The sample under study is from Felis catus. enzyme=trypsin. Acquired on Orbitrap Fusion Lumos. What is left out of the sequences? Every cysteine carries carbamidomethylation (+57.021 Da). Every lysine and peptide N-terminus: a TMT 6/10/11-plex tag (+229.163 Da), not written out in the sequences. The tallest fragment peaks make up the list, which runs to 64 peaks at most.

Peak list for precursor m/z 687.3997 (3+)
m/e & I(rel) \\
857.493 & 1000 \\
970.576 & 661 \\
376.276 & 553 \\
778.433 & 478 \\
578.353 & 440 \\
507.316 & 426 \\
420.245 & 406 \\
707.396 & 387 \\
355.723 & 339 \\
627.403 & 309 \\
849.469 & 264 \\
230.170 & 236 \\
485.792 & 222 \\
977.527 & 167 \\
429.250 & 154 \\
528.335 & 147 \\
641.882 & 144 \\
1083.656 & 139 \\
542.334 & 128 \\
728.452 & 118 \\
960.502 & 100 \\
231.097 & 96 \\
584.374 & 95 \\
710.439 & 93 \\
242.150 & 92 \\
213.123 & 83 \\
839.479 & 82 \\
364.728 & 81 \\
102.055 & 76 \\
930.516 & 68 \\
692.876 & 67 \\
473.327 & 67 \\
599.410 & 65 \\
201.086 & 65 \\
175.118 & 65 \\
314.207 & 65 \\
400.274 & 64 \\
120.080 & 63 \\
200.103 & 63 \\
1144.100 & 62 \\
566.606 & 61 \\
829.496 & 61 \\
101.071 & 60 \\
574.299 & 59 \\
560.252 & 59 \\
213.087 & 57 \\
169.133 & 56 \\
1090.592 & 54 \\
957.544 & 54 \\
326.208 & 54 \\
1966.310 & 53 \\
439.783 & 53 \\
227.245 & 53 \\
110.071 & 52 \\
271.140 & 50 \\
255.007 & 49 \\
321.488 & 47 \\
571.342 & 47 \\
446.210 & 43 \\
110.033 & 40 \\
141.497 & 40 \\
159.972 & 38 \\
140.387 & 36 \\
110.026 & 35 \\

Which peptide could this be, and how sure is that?
1. VAGAVTELIQAAEAMK (confidence 99%)

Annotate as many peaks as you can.
101.071 Imm-Q
102.055 Imm-E
200.103 internal-QA
201.086 internal-AE
213.087 internal-TE-H2O
230.170 tag ion
231.097 internal-TE
242.150 internal-IQ
271.140 internal-QAA
376.276 y1
400.274 b2
507.316 y2
528.335 b4
578.353 y3
599.410 a5
627.403 b5
707.396 y4
710.439 b6-H2O
728.452 b6
778.433 y5
829.496 a7
839.479 b7-H2O
849.469 y6
857.493 b7
960.502 y7-NH3
970.576 b8
977.527 y7
1083.656 b9